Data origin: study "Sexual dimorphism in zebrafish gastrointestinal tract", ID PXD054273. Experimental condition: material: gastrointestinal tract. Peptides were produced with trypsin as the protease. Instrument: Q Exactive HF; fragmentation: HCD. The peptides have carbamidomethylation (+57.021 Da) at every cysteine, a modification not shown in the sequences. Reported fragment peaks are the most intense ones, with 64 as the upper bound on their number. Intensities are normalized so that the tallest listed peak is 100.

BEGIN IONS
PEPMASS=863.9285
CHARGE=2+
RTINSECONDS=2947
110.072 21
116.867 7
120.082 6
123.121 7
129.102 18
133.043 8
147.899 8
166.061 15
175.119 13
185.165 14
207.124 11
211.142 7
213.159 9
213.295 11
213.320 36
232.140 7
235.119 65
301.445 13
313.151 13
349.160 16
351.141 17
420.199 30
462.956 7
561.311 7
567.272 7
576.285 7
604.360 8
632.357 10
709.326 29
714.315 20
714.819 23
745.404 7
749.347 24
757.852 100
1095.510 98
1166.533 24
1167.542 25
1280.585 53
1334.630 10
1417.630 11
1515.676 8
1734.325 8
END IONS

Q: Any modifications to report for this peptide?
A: No, there is none to report.

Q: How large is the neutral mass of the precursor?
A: Neutral mass: 1725.842 Da; formula: (m/z − 1.00728) × 2.

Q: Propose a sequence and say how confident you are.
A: VLPHNAPCYVTGWGR - very high

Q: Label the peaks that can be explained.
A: 757.852 y13++, 1095.510 y9, 235.119 int. PH, 1280.585 y11, 420.199 int. PHNA, 709.326 y12++, 1167.542 y10 iso1, 1166.533 y10, 749.347 y13-NH3++, 110.072 H immonium, 349.160 int. PHN, 185.165 a2, 175.119 y1, 1417.630 y12, 207.124 int. PH-CO, 632.357 b6, 213.159 b2, 133.043 C(cam) immonium, 604.360 a6, 576.285 y5, 232.140 y2, 561.311 b5, 567.272 b10-H2O++, 211.142 int. LP